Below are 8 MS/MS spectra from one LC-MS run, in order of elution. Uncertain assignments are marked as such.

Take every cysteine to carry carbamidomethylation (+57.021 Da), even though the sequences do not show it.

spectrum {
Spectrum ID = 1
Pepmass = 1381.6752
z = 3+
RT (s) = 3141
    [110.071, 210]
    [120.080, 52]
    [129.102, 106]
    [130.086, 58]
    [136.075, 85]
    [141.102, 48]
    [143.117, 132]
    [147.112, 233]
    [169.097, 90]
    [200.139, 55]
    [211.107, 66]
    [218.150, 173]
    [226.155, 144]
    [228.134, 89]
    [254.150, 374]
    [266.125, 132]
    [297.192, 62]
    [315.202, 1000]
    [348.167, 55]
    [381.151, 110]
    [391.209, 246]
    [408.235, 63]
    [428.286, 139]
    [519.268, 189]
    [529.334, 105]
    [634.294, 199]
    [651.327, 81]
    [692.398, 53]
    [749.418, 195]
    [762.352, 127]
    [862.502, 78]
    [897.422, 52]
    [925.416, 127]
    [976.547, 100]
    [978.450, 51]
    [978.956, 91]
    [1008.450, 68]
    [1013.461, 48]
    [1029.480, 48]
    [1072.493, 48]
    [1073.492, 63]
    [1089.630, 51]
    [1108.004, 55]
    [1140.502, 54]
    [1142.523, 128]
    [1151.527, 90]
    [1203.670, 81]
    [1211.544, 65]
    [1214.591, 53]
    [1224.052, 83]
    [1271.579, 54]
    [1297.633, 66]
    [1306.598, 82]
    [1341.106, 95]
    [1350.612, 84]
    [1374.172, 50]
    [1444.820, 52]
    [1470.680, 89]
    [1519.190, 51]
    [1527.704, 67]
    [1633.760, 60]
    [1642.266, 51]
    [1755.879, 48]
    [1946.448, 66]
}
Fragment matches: 147.11 [y1+], 218.15 [y2+], 315.20 [y3+], 428.29 [y4+], 529.33 [y5+], 692.40 [y6+], 749.42 [y7+], 862.50 [y8+], 976.55 [y9+], 1089.63 [y10+], 1203.67 [y11+], 1444.82 [y13+], 254.15 [b2+], 391.21 [b3+], 519.27 [b4+], 634.29 [b5+], 762.35 [b6+], 925.42 [b7+], 1140.50 [b9+], 1211.54 [b10+], 978.45 [b16++], 1072.49 [b18++], 1108.00 [b19++], 1151.53 [b20++], 1306.60 [b22++], 1470.68 [b25++], 1527.70 [b26++], 129.10 [y1-H2O+], 130.09 [y1-NH3+], 200.14 [y2-H2O+], 297.19 [y3-H2O+], 1008.45 [b8-H2O+], 1142.52 [b20-H2O++], 1224.05 [b21-H2O++], 1341.11 [b23-H2O++], 1519.19 [b26-NH3++], 226.16 [a2+], 897.42 [a7+], 141.10 [int(PA-CO)], 169.10 [int(PA)], 228.13 [int(NI)], 266.13 [int(QH)], 381.15 [int(HQD)], 110.07 [imm H], 120.08 [imm F], 136.08 [imm Y], 978.96 [b16++ 13C]
Proposed peptide: [Delta:H(2)C(2)]-VQHQDQYTNASSDRWLTSASYFSLQNINLGYTLPAK (prob. 85%)
PTMs: an acetaldehyde adduct on the N-terminus
Precursor mass error: -2.3 ppm
Intensity explained: 85%
Bonds covered: 25 of 35
Protein match: SusC/RagA family protein (CUB97_06180, A0A2M8M9J5)
Protein positions: 986-1021

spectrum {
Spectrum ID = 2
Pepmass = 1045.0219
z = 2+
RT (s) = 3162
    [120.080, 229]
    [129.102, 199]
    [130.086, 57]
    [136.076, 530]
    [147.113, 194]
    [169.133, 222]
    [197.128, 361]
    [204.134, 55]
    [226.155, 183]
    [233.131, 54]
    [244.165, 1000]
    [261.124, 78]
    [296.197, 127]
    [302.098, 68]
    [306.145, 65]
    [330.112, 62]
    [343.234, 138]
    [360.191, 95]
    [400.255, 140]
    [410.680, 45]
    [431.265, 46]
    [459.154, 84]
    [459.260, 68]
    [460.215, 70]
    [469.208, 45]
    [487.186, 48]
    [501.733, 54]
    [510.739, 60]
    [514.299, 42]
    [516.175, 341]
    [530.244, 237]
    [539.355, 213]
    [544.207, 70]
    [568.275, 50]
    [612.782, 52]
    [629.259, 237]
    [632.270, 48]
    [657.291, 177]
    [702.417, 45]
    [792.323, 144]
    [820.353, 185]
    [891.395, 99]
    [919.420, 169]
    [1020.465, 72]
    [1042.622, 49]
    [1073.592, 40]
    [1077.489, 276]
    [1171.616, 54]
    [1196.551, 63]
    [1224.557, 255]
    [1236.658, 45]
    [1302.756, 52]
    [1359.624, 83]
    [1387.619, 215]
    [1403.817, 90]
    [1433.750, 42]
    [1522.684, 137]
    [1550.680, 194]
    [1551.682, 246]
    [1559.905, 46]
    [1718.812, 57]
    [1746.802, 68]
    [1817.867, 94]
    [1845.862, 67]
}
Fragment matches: 147.11 [y1+], 244.17 [y2+], 343.23 [y3+], 539.36 [y5+], 702.42 [y6+], 261.12 [b2+], 487.19 [b4+], 544.21 [b5+], 657.29 [b6+], 820.35 [b7+], 919.42 [b8+], 1020.47 [b9+], 1077.49 [b10+], 1224.56 [b11+], 1387.62 [b12+], 1550.68 [b13+], 1746.80 [b15+], 1845.86 [b16+], 129.10 [y1-H2O+], 130.09 [y1-NH3+], 226.16 [y2-H2O+], 197.13 [b2-CH4SO+], 233.13 [a2+], 1359.62 [a12+], 1522.68 [a13+], 1718.81 [a15+], 1817.87 [a16+], 296.20 [int(PVV)], 306.15 [int(TGF)], 360.19 [int(YPV)], 459.26 [int(YPVV)], 469.21 [int(TGFY)], 120.08 [imm F], 136.08 [imm Y], 1551.68 [b13+ 13C]
Proposed peptide: M[Oxidation]LD[Dehydrated]EGIYVTGFYYPVVPK (prob. 55%); M[Oxidation]LDE[Dehydrated]GIYVTGFYYPVVPK (prob. 35%)
Protein match: 2-amino-3-ketobutyrate coenzyme A ligase (kbl, A0A2G9II59)
Protein positions: 342-359

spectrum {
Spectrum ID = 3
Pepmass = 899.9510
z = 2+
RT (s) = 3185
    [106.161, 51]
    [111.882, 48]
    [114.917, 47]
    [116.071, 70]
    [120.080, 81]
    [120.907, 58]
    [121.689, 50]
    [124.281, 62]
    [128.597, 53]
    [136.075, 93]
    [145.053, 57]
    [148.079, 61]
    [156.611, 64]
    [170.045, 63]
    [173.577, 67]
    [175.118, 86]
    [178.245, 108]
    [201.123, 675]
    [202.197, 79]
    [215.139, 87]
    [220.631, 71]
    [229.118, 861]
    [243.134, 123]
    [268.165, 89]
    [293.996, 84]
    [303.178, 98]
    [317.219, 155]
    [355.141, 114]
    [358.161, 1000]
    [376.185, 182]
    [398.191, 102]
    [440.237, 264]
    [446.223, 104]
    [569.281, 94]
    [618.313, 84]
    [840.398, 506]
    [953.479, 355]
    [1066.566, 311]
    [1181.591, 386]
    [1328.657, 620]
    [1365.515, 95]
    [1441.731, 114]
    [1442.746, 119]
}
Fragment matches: 175.12 [y1+], 303.18 [y2+], 440.24 [y3+], 569.28 [y4+], 840.40 [y6+], 953.48 [y7+], 1066.57 [y8+], 1181.59 [y9+], 1328.66 [y10+], 1441.73 [y11+], 229.12 [b2+], 358.16 [b3+], 618.31 [b5+], 201.12 [a2+], 215.14 [int(LE-CO)], 243.13 [int(LE)], 376.19 [int(IFD)], 120.08 [imm F], 1442.75 [y11+ 13C]
Proposed peptide: DLEIFDLIE[Methyl]QEHQR (prob. 80%); DLEIFDLIEQE[Methyl]HQR (prob. 5%)
Protein match: Serine hydroxymethyltransferase (glyA, A0A2G8I1R4)
Protein positions: 4-17

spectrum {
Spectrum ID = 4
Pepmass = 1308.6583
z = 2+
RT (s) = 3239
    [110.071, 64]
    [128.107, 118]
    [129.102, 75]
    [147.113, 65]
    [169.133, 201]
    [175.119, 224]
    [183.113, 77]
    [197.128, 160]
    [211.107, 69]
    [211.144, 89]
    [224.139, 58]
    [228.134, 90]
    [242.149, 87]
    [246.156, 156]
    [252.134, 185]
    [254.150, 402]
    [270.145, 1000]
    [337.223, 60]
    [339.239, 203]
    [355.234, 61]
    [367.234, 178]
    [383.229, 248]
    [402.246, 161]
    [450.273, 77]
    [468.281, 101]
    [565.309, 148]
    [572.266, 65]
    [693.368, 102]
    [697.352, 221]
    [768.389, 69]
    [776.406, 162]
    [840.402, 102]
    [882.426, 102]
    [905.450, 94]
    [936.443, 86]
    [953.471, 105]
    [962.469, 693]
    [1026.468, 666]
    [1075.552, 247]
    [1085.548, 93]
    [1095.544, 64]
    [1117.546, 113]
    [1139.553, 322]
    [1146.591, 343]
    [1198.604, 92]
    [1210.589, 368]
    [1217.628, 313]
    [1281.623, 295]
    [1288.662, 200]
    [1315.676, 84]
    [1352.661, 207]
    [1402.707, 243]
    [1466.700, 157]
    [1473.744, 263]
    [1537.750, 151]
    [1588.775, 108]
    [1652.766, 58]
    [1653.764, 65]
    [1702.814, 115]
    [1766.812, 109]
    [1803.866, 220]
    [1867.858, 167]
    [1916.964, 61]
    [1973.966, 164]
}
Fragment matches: 175.12 [y1+], 246.16 [y2+], 402.25 [y4+], 565.31 [y5+], 693.37 [y6+], 840.40 [y7+], 1026.47 [y9+], 1139.55 [y10+], 1210.59 [y11+], 1281.62 [y12+], 1352.66 [y13+], 1466.70 [y14+], 1537.75 [y15+], 1652.77 [y16+], 1766.81 [y17+], 1867.86 [y18+], 1117.55 [y22++], 270.15 [b2+], 383.23 [b3+], 776.41 [y7-CH4SO+], 905.45 [y8-CH4SO+], 962.47 [y9-CH4SO+], 1075.55 [y10-CH4SO+], 1146.59 [y11-CH4SO+], 1217.63 [y12-CH4SO+], 1288.66 [y13-CH4SO+], 1402.71 [y14-CH4SO+], 1473.74 [y15-CH4SO+], 1588.78 [y16-CH4SO+], 1702.81 [y17-CH4SO+], 1803.87 [y18-CH4SO+], 1973.97 [y20-CH4SO+], 1085.55 [y22-CH4SO++], 252.13 [b2-H2O+], 128.11 [a1+], 242.15 [a2+], 355.23 [a3+], 169.13 [int(PV-CO)], 197.13 [int(PV)], 211.14 [int(IP)], 228.13 [int(NI)], 254.15 [int(PVG)], 367.23 [int(IPVG)], 468.28 [int(PVGLT)], 1653.76 [y16+ 13C]
Proposed peptide: [Acetyl]-LNIPVGLTNDANAAAIGEM[Oxidation]QYGVAR (prob. 65%)

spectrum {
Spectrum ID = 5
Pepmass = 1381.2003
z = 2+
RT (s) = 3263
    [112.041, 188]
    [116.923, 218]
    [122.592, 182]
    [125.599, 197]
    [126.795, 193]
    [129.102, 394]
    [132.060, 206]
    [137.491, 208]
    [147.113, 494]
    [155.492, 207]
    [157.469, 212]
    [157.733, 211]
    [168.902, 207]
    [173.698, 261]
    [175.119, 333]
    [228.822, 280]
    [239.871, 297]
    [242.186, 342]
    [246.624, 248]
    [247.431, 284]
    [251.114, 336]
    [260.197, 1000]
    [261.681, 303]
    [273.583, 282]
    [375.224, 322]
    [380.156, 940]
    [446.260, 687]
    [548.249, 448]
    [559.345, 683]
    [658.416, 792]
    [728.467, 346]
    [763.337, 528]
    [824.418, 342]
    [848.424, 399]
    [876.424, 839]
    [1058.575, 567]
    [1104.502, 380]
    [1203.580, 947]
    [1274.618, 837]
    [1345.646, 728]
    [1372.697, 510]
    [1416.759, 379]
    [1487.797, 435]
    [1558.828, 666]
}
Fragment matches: 147.11 [y1+], 260.20 [y2+], 375.22 [y3+], 446.26 [y4+], 559.35 [y5+], 658.42 [y6+], 1058.58 [y10+], 1416.76 [y14+], 1487.80 [y15+], 1558.83 [y16+], 251.11 [b2+], 380.16 [b3+], 548.25 [b5+], 763.34 [b7+], 876.42 [b8+], 1104.50 [b10+], 1203.58 [b11+], 1274.62 [b12+], 1345.65 [b13+], 129.10 [y1-H2O+], 242.19 [y2-H2O+], 848.42 [a8+], 1372.70 [precursor-NH3++]
Proposed peptide: [Delta:H(2)C(2)]-HSEPASQINNVAAGTSLGDLDVLADLK (prob. 70%)

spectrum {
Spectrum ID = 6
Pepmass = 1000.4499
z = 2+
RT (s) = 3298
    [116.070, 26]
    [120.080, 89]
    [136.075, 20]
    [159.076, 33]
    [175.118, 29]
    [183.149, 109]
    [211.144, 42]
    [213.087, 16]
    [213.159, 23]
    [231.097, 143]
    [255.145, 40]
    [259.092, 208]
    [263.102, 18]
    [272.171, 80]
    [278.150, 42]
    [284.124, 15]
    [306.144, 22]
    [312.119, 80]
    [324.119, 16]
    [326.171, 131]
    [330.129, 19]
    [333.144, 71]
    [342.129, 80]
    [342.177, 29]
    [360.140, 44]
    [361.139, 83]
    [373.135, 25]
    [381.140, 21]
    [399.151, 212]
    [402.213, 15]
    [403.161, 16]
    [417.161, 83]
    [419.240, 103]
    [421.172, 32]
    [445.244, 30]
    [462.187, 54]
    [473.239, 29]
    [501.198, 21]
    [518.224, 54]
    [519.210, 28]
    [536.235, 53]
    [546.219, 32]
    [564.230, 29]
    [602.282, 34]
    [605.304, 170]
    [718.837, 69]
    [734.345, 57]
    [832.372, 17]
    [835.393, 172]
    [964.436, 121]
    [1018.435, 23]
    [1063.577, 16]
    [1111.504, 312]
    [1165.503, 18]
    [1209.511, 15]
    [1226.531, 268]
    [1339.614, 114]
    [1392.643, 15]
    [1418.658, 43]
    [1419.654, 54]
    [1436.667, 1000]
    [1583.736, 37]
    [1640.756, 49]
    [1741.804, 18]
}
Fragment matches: none made
Proposed peptide: not identified

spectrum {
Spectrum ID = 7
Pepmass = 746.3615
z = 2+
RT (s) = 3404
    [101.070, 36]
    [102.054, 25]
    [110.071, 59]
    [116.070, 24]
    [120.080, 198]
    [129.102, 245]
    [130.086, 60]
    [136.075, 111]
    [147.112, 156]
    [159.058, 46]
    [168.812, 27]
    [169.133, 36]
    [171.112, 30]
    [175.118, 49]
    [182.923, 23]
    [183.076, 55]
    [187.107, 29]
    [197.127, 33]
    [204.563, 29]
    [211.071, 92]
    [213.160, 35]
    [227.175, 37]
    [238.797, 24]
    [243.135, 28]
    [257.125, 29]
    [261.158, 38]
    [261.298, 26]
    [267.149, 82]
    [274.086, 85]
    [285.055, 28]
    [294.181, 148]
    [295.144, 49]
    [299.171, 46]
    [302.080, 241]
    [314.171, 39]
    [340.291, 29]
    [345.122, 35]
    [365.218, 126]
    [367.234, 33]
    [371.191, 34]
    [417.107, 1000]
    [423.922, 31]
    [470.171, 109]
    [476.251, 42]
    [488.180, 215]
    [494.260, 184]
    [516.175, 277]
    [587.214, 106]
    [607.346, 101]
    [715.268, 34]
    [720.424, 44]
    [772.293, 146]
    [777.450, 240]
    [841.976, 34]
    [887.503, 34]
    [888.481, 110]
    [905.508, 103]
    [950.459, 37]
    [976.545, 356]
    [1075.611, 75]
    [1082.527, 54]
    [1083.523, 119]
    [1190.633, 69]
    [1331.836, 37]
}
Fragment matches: 147.11 [y1+], 294.18 [y2+], 365.22 [y3+], 494.26 [y4+], 607.35 [y5+], 720.42 [y6+], 777.45 [y7+], 905.51 [y8+], 976.55 [y9+], 1075.61 [y10+], 1190.63 [y11+], 302.08 [b2+], 417.11 [b3+], 516.18 [b4+], 587.21 [b5+], 715.27 [b6+], 772.29 [b7+], 129.10 [y1-H2O+], 130.09 [y1-NH3+], 476.25 [y4-H2O+], 887.50 [y8-H2O+], 888.48 [y8-NH3+], 159.06 [a1+], 274.09 [a2+], 488.18 [a4+], 171.11 [int(VA)], 227.18 [int(LI)], 243.14 [int(IE)], 257.13 [int(AQG)], 299.17 [int(VAQ)], 314.17 [int(IEA)], 101.07 [imm Q], 102.05 [imm E], 120.08 [imm F]
Proposed peptide: [Delta:H(2)C(2)]-CDDVAQGLIEAFK (prob. 90%)
PTMs: an acetaldehyde adduct on the N-terminus
Precursor mass error: +0.6 ppm
Intensity explained: 77%
Bonds covered: 11 of 12
Protein match: Succinate--CoA ligase [ADP-forming] subunit beta (sucC, A0A1P8JJ18)
Protein positions: 318-330

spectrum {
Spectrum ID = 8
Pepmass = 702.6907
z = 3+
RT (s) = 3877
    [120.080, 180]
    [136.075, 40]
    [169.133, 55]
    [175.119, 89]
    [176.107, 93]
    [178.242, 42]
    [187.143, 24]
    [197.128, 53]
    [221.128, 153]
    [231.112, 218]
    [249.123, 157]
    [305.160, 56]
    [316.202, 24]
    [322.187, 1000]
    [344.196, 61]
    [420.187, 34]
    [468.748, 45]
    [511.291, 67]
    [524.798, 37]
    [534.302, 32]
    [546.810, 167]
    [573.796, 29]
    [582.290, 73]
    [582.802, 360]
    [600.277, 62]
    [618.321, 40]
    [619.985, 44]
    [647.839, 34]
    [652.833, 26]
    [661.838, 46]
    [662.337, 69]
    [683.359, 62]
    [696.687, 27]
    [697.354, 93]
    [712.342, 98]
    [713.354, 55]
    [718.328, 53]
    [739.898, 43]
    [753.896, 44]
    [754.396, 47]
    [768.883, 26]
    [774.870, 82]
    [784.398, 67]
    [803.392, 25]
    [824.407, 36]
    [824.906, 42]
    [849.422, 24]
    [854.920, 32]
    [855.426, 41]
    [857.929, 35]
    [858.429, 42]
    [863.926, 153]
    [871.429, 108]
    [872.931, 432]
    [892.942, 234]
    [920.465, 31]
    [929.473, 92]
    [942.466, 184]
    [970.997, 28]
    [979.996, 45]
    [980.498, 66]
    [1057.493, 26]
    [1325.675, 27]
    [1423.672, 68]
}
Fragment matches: 175.12 [y1+], 322.19 [y2+], 600.28 [y4+], 713.35 [y5+], 784.40 [y6+], 871.43 [y7+], 942.47 [y8+], 718.33 [y13++], 774.87 [y14++], 824.41 [y15++], 872.93 [y16++], 582.29 [y16+++], 929.47 [y17++], 619.99 [y17+++], 980.00 [y18++], 249.12 [b2+], 305.16 [y2-NH3+], 420.19 [y3-NH3+], 863.93 [y16-H2O++], 920.47 [y17-H2O++], 971.00 [y18-H2O++], 231.11 [b2-H2O+], 344.20 [b3-H2O+], 221.13 [a2+], 696.69 [precursor-H2O+++], 169.13 [int(PV-CO)], 197.13 [int(PV)], 120.08 [imm F], 136.08 [imm Y], 824.91 [y15++ 13C], 980.50 [y18++ 13C]
Proposed peptide: FTLPVIGLGIDASALYDFR plus a calcium ion in place of two protons (+37.947 Da), site not determined (prob. 90%)

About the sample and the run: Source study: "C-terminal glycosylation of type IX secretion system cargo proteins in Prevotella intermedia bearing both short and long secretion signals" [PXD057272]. Derived from Prevotella intermedia ATCC 25611 = DSM 20706. The proteins underwent trypsin digestion. Data were collected on Orbitrap Fusion Lumos.